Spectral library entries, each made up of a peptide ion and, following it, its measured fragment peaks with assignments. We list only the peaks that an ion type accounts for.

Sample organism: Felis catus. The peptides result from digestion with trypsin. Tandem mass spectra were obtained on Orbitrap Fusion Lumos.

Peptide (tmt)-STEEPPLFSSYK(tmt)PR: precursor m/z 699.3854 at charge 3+
x 120.081 rel 103 assignment F immonium
x 175.119 rel 245 assignment y1
x 230.170 rel 692 assignment whole tag
x 272.171 rel 69 assignment y2
x 317.203 rel 92 assignment b1
x 519.299 rel 70 assignment a3
x 547.292 rel 190 assignment b3
x 557.317 rel 88 assignment y7^2
x 648.339 rel 155 assignment a4
x 662.385 rel 111 assignment y9^2
x 676.335 rel 999 assignment b4
x 693.381 rel 212 assignment p-H2O^3
x 710.911 rel 610 assignment y10^2
x 773.388 rel 108 assignment b5
x 879.527 rel 112 assignment y5
x 912.991 rel 98 assignment b12^2
x 966.556 rel 191 assignment y6
x 983.522 rel 135 assignment b7
x 1113.628 rel 208 assignment y7
x 1226.701 rel 81 assignment y8
x 1323.761 rel 186 assignment y9
x 1420.822 rel 87 assignment y10
Chance of being right: 0.99